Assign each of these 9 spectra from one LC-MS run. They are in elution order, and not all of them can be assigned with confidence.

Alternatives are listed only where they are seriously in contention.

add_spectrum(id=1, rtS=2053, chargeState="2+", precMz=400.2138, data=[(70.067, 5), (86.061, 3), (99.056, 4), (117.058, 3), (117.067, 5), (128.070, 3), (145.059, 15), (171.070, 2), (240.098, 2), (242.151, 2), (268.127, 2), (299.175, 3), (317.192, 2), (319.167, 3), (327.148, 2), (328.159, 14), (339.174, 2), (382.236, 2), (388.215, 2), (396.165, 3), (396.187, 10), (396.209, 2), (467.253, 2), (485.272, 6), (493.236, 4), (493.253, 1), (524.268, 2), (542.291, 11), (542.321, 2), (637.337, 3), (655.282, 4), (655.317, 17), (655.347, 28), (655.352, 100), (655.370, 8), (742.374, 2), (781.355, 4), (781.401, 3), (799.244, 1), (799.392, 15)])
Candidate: unassigned

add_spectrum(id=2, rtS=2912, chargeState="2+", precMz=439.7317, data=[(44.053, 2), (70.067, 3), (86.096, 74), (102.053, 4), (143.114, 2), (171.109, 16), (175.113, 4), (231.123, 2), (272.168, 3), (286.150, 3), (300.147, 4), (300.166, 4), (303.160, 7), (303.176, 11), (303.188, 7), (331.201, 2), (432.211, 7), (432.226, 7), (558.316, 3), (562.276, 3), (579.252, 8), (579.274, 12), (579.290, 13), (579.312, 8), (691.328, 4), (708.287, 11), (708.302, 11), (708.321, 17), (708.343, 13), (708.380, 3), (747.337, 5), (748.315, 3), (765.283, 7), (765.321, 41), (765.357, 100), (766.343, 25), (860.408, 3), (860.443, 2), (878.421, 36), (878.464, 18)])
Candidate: AVELYQR [moderate]
Fragment assignments: y1 (175.113); y2 (303.176); y4 (579.312); y5 (708.380); b2 (171.109); b3 (300.147); y2-NH3 (286.150); y4-NH3 (562.276); y5-NH3 (691.328); a2 (143.114); a3 (272.168); prec (878.464); Imm-L/I (86.096); Imm-E (102.053)

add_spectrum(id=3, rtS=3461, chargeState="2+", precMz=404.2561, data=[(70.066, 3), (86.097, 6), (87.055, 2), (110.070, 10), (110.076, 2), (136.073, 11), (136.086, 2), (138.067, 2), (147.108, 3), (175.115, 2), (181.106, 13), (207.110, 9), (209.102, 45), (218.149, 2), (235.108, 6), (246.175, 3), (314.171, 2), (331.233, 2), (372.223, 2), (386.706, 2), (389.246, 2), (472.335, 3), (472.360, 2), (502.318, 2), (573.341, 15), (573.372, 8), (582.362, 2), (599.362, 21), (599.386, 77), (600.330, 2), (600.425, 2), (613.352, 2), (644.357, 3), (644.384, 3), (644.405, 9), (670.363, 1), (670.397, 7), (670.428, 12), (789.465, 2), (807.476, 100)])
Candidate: no confident match

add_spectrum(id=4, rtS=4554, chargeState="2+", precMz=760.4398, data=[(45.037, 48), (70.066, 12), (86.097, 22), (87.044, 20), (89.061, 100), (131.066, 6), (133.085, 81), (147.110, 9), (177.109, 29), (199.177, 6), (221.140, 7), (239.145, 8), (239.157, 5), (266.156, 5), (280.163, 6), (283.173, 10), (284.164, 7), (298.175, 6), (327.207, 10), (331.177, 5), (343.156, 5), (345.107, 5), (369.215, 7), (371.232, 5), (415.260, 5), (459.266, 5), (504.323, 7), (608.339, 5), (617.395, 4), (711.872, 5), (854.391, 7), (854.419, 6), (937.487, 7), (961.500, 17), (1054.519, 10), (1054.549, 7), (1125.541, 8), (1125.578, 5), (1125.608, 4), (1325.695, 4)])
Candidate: no confident match

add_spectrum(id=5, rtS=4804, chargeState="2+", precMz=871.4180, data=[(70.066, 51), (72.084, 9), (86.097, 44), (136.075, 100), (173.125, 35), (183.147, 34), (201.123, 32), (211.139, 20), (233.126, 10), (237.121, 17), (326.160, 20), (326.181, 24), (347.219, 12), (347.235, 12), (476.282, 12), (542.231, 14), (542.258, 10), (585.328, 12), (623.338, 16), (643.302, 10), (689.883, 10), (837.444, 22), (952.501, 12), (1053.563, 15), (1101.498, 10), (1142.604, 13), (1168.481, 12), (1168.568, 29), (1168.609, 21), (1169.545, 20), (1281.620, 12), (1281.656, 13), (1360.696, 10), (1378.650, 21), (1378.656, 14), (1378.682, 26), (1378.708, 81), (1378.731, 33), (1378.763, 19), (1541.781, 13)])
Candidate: no reliable match

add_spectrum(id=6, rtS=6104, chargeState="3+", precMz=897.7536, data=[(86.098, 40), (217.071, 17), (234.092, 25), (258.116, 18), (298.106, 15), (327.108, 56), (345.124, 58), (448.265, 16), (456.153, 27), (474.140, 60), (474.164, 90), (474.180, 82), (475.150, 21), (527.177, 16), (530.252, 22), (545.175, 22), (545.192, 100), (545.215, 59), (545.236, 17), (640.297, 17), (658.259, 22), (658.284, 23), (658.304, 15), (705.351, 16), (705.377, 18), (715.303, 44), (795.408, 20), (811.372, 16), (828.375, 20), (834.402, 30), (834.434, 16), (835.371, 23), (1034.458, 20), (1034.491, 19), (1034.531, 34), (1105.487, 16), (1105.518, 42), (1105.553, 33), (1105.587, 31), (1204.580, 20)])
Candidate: no peptide assigned

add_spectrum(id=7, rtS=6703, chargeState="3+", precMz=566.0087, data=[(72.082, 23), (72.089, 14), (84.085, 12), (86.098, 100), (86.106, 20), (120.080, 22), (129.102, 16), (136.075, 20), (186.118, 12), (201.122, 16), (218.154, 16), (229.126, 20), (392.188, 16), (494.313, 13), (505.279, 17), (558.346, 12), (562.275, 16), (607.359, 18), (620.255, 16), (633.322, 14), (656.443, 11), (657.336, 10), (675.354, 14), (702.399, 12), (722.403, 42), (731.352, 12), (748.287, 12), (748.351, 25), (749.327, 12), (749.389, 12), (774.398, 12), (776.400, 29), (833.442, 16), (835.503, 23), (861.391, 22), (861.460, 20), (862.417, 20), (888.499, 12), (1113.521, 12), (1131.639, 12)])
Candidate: no confident match

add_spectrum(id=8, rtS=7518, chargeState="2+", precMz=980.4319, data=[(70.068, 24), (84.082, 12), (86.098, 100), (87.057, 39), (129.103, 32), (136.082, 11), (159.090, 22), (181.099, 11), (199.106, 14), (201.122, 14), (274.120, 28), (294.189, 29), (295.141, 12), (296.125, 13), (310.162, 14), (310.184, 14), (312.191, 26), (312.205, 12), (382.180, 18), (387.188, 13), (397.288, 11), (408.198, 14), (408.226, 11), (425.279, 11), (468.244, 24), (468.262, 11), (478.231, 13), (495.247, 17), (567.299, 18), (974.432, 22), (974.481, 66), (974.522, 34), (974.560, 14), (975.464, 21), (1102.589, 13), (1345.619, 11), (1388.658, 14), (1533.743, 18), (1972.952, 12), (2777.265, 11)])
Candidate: no peptide assigned

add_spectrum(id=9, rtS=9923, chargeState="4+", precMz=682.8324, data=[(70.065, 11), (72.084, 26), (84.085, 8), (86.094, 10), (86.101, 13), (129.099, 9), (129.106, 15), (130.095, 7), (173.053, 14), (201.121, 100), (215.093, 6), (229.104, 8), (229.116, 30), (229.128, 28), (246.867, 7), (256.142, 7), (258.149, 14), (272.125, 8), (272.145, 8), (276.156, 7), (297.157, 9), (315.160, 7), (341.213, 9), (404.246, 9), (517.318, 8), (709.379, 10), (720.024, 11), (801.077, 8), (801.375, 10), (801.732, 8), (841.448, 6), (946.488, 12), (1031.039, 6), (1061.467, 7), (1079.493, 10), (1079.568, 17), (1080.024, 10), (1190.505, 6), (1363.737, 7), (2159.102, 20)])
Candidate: no confident match

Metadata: Conditions of this sample: organism: Lactobacillus reuteri; strain: ATCC 23272; material: cell pellet; time: 60 h growth; medium: MRS broth, anaerobic. Protein digestion was performed with trypsin. Instrument for these spectra: TripleTOF 5600.